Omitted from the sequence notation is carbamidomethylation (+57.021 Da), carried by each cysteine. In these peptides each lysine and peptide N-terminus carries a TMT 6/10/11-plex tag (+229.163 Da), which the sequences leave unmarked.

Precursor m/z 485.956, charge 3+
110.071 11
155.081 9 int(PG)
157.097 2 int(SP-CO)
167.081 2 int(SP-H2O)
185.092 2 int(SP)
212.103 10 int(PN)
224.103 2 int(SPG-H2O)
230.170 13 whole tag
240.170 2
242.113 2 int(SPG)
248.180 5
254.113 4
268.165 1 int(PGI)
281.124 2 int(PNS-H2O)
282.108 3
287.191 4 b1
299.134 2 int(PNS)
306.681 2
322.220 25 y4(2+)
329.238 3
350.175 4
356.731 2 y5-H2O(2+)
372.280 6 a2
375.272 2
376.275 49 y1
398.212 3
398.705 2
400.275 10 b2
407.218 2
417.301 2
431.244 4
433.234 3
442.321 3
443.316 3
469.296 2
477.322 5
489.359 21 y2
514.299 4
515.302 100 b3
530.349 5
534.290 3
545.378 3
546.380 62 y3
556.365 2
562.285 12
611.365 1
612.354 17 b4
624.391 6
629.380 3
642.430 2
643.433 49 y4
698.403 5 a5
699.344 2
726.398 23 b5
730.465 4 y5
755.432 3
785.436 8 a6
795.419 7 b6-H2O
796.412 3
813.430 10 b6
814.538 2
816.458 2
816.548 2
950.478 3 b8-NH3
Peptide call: GIDPNSPGIK
Probability correct: 99%
Alternative assignments: nothing close
Molecular formula: C59[13C]8H112N14[15N]2O19
Intensity explained: 79%
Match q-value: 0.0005
Source protein: Probable aspartate--tRNA ligase, cytoplasmic (CTHT_0014660, G0S1S7)
Species: Chaetomium thermophilum
Observed mass: 1454.846 Da
Order not fixed by the main ion series: none

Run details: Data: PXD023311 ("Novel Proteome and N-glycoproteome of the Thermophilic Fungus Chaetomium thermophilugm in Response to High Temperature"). Material from Thermochaetoides thermophila was analysed. Proteolysis was carried out with trypsin. Fragmentation by HCD; spectra measured on Q Exactive Plus.